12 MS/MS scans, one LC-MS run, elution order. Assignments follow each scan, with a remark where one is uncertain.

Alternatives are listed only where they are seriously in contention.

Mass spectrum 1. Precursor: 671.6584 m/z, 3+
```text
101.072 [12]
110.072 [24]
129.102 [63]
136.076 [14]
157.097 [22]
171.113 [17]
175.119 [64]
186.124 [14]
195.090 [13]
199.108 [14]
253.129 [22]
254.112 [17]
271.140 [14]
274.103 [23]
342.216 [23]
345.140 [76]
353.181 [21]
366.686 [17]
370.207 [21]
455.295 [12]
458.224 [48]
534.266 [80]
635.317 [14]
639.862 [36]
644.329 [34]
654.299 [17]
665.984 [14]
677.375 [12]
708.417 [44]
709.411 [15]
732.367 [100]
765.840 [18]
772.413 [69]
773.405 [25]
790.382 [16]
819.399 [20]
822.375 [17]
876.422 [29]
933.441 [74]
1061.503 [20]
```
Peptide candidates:
  [Formyl]-KNVLGHM[Oxidation]QQGGSPTPFDR (probable, 90%)
Matched intensity: 69%
Bond coverage: 13 of 17
Protein's organism: Mus musculus
Peak annotations: {"y1": 175.119, "y4": 534.266, "y5": 635.317, "y6": 732.367, "y6^2": 366.686, "y7": 819.399, "y8": 876.422, "y9": 933.441, "y10": 1061.503, "y14^2": 765.840, "y15^2": 822.375, "b1": 157.097, "b2": 271.140, "b2^2": 136.076, "b3": 370.207, "b6": 677.375, "y9-H2O^2": 458.224, "y15-CH4SO^2": 790.382, "b2-H2O": 253.129, "b2-NH3": 254.112, "b3-NH3": 353.181, "a1": 129.102, "a3": 342.216, "p-NH3^3": 665.984, "int(LG)": 171.113, "int(PT)": 199.108, "imm Q": 101.072, "imm H": 110.072}

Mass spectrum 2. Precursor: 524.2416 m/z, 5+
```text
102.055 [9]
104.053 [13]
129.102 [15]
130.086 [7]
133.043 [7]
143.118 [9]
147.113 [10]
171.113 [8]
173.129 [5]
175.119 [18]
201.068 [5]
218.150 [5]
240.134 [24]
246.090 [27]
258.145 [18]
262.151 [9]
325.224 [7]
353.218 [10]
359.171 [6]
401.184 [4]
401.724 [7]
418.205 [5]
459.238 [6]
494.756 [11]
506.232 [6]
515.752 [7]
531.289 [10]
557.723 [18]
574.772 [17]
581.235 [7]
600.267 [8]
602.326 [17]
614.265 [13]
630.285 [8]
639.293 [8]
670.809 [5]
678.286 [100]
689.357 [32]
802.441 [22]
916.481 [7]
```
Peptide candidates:
  VNK[Methyl]EC[Carbamidomethyl]C[Carbamidomethyl]HGDLLEC[Carbamidomethyl]ADDRAELAK (outside chance, 15%)
  VNKEC[Carbamidomethyl]C[Carbamidomethyl]HGD[Methyl]LLEC[Carbamidomethyl]ADDRAELAK (outside chance, 15%)
  VNKE[Methyl]C[Carbamidomethyl]C[Carbamidomethyl]HGDLLEC[Carbamidomethyl]ADDRAELAK (outside chance, 5%)
Peak annotations, taking the likeliest candidate: {"y1": 147.113, "y2": 218.150, "y7": 802.441, "y7^2": 401.724, "y8^2": 459.238, "y9^2": 494.756, "y10^2": 574.772, "y11^2": 639.293, "b9^2": 557.723, "b10^2": 614.265, "b11^2": 670.809, "y1-H2O": 129.102, "y1-NH3": 130.086, "y11-H2O^2": 630.285, "imm E": 102.055, "imm C(cam)": 133.043}

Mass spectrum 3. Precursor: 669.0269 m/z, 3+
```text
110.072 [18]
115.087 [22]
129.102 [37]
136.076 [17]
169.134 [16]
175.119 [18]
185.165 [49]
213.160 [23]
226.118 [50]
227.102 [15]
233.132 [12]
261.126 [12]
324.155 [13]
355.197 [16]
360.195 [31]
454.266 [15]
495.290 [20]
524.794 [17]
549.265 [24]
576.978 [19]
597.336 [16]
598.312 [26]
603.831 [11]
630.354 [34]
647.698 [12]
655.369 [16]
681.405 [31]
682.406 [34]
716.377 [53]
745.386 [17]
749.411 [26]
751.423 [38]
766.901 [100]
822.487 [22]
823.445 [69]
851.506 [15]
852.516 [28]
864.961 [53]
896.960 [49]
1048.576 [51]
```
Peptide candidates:
  VIM[Oxidation]ITGDNKGTAIAIC[Carbamidomethyl]RR (favoured, 70%)
  VIM[Oxidation]ITGDNK[Methyl]GTAVAIC[Carbamidomethyl]RR (outside chance, 15%)
  VIM[Oxidation]ITGDNKGTAVAIC[Carbamidomethyl]R[Methyl]R (outside chance, 5%)
Peak annotations, taking the likeliest candidate: {"y1": 175.119, "y11^2": 630.354, "y13^2": 716.377, "y14^2": 766.901, "y15^2": 823.445, "y16^2": 896.960, "y16^3": 598.312, "b2": 213.160, "b3": 360.195, "y16-CH4SO^2": 864.961, "a2": 185.165, "p-CH4SO^3": 647.698}

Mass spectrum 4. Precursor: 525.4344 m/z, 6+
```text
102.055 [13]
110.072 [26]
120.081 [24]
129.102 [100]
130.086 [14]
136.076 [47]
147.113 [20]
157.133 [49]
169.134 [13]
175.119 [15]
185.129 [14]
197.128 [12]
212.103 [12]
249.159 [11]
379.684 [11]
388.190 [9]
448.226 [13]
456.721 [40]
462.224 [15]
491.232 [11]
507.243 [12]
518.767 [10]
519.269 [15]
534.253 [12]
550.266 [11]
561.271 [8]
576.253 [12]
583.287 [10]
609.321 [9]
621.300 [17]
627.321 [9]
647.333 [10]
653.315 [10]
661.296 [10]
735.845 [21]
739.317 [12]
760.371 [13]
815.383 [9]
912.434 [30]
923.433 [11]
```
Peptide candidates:
  ALSDHHVYLEGTLLKPNM[Oxidation]VTPGHAC[Propionamide]TQK (uncertain, 60%)
  ALSDHHVYLEGTLLKP[Oxidation]NMVTPGHAC[Propionamide]TQK (outside chance, 10%)
Peak annotations, taking the likeliest candidate: {"y1": 147.113, "y4": 550.266, "y5": 621.300, "y6^2": 379.684, "y7": 815.383, "y8": 912.434, "y8^2": 456.721, "y9^2": 507.243, "y13^2": 735.845, "b2": 185.129, "b6": 661.296, "b7": 760.371, "b8": 923.433, "b8^2": 462.224, "b9^2": 518.767, "b10^2": 583.287, "y1-H2O": 129.102, "y1-NH3": 130.086, "b12-H2O^2": 653.315, "a2": 157.133, "int(PN)": 212.103, "imm E": 102.055, "imm H": 110.072, "imm Y": 136.076}

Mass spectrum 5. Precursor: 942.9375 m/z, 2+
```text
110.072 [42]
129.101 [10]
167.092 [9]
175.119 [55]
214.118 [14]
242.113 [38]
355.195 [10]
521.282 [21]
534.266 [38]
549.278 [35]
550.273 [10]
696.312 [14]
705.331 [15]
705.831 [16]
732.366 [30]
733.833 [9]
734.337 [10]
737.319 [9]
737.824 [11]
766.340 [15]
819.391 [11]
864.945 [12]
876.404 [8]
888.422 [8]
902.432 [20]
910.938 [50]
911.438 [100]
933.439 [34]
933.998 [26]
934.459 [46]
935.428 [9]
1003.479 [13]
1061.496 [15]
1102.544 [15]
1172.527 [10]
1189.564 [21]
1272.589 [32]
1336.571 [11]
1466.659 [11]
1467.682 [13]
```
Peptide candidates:
  [Formyl]-NVLGHM[Oxidation]QQGGSPTPFDR (probable, 85%)
Matched intensity: 73%
Bond coverage: 12 of 16
Protein's organism: Mus musculus
Peak annotations: {"y1": 175.119, "y4": 534.266, "y6": 732.366, "y7": 819.391, "y8": 876.404, "y9": 933.439, "y10": 1061.496, "y11": 1189.564, "y12": 1336.571, "y13^2": 737.319, "b2": 242.113, "b3": 355.195, "b5": 549.278, "b6": 696.312, "y11-NH3": 1172.527, "y12-CH4SO": 1272.589, "y13-CH4SO^2": 705.331, "a2": 214.118, "a5": 521.282, "p-CH4SO^2": 910.938, "imm H": 110.072, "y13-CH4SO^2+i": 705.831, "y13^2+i": 737.824, "p-CH4SO^2+i": 911.438}

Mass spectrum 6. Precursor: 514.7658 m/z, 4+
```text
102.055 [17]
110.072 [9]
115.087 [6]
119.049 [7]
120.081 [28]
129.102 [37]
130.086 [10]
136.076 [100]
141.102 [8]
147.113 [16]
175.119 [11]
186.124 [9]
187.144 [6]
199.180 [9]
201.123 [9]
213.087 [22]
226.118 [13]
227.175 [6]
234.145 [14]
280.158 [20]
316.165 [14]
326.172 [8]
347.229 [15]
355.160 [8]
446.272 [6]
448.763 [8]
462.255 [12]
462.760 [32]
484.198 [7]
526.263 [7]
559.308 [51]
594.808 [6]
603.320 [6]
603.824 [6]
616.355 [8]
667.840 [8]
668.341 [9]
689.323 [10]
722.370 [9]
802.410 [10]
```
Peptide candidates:
  [Carbamidomethyl]-FKLNYKPQEEYPDLSK (uncertain, 40%)
  FK[Carbamidomethyl]LNYKPQEEYPDLSK (outside chance, 30%)
Peak annotations, taking the likeliest candidate: {"y1": 147.113, "y2": 234.145, "y3": 347.229, "y4": 462.255, "y5": 559.308, "y5^2": 280.158, "y6": 722.370, "b3": 446.272, "b9^2": 603.320, "b10^2": 667.840, "y1-H2O": 129.102, "y1-NH3": 130.086, "b2-NH3": 316.165, "b9-NH3^2": 594.808, "int(LS)": 201.123, "int(PD)": 213.087, "int(PQ)": 226.118, "int(PDL)": 326.172, "int(PQE)": 355.160, "imm E": 102.055, "imm F": 120.081, "imm Y": 136.076, "b9^2+i": 603.824, "b10^2+i": 668.341}

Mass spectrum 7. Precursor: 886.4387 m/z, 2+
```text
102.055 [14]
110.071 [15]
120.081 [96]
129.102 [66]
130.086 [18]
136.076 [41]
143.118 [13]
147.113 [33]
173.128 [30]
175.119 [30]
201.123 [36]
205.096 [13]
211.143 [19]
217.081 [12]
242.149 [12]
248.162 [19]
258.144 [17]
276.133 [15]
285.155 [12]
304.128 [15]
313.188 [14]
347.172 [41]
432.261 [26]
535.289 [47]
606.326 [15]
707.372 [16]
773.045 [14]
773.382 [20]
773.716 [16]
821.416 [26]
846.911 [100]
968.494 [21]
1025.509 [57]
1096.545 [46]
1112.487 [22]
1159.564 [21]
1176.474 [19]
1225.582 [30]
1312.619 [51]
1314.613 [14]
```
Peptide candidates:
  AAFGLSEAGFNTAC[Propionamide]LTK (favoured, 75%)
Peak annotations: {"y1": 147.113, "y2": 248.162, "y4": 535.289, "y5": 606.326, "y6": 707.372, "y7": 821.416, "y8": 968.494, "y9": 1025.509, "y10": 1096.545, "y11": 1225.582, "y12": 1312.619, "b4": 347.172, "y1-H2O": 129.102, "y1-NH3": 130.086, "int(LS-CO)": 173.128, "int(LS)": 201.123, "int(FG)": 205.096, "int(SE)": 217.081, "int(GLS)": 258.144, "int(AFG)": 276.133, "imm E": 102.055, "imm F": 120.081}

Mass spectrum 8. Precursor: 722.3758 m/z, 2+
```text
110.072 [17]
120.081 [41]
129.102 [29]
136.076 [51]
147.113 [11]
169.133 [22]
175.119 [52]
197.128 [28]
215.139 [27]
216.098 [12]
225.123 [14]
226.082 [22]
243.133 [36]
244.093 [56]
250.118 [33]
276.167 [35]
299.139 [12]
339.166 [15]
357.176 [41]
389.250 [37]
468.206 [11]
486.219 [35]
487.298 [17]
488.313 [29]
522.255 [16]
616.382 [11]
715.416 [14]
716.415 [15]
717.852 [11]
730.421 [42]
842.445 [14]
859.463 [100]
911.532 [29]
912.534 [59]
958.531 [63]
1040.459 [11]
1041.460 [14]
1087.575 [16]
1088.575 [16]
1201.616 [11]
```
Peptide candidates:
  [Formyl]-TINEVENQVLTR (favoured, 70%)
  T[Formyl]INEVENQVLTR (outside chance, 15%)
Protein's organism: Mus musculus
Peak annotations, taking the likeliest candidate: {"y1": 175.119, "y2": 276.167, "y3": 389.250, "y5": 616.382, "y6": 730.421, "y7": 859.463, "y8": 958.531, "y9": 1087.575, "y10": 1201.616, "b2": 243.133, "b3": 357.176, "b4": 486.219, "b2-H2O": 225.123, "b3-H2O": 339.166, "b4-H2O": 468.206, "a2": 215.139, "int(NE-CO)": 216.098, "int(NE-H2O)": 226.082, "int(NE)": 244.093, "y9+i": 1088.575}

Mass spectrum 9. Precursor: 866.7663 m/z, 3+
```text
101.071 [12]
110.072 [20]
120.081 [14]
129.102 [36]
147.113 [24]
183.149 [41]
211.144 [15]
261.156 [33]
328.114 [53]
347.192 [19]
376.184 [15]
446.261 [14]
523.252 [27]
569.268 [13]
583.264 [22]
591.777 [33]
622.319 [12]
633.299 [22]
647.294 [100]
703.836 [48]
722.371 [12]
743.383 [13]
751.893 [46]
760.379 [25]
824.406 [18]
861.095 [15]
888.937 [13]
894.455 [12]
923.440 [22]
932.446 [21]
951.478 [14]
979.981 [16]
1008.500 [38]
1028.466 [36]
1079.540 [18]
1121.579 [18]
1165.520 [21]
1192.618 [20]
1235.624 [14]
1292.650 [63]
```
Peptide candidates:
  [Formyl]-SNIDRLEGDHQLLQESLVFDNK (outside chance, 25%)
  S[Formyl]NIDRLEGDHQLLQESLVFDNK (outside chance, 20%)
Peak annotations, taking the likeliest candidate: {"y1": 147.113, "y2": 261.156, "y3": 376.184, "y4": 523.252, "y5": 622.319, "y8": 951.478, "y9": 1079.540, "y10": 1192.618, "b9": 1028.466, "b10": 1165.520, "b10^2": 583.264, "b11^2": 647.294, "b12^2": 703.836, "b13^2": 760.379, "b14^2": 824.406, "b15^2": 888.937, "b16^2": 932.446, "y1-H2O": 129.102, "b16-H2O^2": 923.440, "b17-H2O^2": 979.981, "p-NH3^3": 861.095, "imm Q": 101.071, "imm H": 110.072, "imm F": 120.081}

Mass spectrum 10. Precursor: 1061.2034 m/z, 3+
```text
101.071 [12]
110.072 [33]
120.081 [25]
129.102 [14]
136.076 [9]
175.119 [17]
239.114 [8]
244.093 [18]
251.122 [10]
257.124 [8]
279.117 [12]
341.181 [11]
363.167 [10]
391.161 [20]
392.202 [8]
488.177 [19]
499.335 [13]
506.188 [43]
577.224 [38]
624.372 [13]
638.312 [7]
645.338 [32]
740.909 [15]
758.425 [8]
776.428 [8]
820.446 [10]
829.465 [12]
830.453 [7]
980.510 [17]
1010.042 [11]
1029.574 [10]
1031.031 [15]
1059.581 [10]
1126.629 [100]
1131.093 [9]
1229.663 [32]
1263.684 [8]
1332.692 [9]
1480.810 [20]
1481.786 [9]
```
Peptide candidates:
  [Formyl]-TNFDAFPDKVAIQLNDTHPSLAIPELMR (probable, 90%)
Matched intensity: 71%
Bond coverage: 14 of 27
Peak annotations: {"y1": 175.119, "y5": 645.338, "y6": 758.425, "y7": 829.465, "y9": 1029.574, "y10": 1126.629, "y11": 1263.684, "y18^2": 1010.042, "y19^2": 1059.581, "y22^2": 1229.663, "b2": 244.093, "b3": 391.161, "b4": 506.188, "b5": 577.224, "b4-H2O": 488.177, "a3": 363.167, "int(TH)": 239.114, "int(PDK)": 341.181, "int(PDKVAI)": 624.372, "imm Q": 101.071, "imm H": 110.072, "imm F": 120.081}

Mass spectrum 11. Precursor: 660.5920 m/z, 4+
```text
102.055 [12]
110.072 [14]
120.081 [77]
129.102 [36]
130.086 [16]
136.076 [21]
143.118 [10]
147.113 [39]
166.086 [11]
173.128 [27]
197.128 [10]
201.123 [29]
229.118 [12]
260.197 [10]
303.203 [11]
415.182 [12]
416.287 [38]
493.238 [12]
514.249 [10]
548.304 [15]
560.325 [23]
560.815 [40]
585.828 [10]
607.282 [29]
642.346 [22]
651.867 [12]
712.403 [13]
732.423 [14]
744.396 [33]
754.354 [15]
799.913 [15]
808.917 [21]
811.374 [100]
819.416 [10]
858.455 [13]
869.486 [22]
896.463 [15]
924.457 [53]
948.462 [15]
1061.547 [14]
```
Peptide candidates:
  [Formyl]-VIHDNFGIVEGLM[Oxidation]TTVHAITATQK (probable, 85%)
Matched intensity: 70%
Bond coverage: 12 of 23
Peak annotations: {"y1": 147.113, "y5": 548.304, "y7": 732.423, "y8": 869.486, "y11^2": 585.828, "y14^2": 744.396, "y15^2": 808.917, "y16^2": 858.455, "b4": 493.238, "b5": 607.282, "b6": 754.354, "b7": 811.374, "b8": 924.457, "y1-H2O": 129.102, "y1-NH3": 130.086, "y14-CH4SO^2": 712.403, "y15-H2O^2": 799.913, "a8": 896.463, "int(TV-CO)": 173.128, "int(TV)": 201.123, "int(VE)": 229.118, "imm E": 102.055, "imm H": 110.072, "imm F": 120.081}

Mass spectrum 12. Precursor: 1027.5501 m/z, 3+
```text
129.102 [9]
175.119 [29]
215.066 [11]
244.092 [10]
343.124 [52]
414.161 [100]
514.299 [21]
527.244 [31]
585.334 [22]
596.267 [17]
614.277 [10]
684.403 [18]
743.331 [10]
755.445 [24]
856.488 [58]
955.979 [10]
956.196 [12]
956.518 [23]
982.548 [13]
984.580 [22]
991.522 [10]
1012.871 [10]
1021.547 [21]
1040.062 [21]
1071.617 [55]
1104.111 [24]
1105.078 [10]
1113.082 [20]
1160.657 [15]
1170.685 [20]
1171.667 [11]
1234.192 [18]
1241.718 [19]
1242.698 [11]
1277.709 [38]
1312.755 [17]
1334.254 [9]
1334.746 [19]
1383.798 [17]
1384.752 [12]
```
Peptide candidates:
  MTDAAVSFAKDFLAGGVAAAISKTAVAPIER as its M+2 isotope (probable, 90%)
Matched intensity: 28%
Bond coverage: 8 of 30
Protein's organism: Mus musculus
Peak annotations: {"y1": 175.119, "y4": 514.299, "y5": 585.334, "y6": 684.403, "y7": 755.445, "y8": 856.488, "y9": 984.580, "y10": 1071.617}

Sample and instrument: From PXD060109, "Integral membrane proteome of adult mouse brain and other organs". The sample was taken from Mus musculus. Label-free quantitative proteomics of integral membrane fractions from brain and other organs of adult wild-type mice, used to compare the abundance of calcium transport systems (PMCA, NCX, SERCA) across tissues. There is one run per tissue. Sample conditions: genotype: wild type; material: skeletal muscle; extract: integral membrane fraction (carbonate-extracted); time: adult. The protease here was trypsin.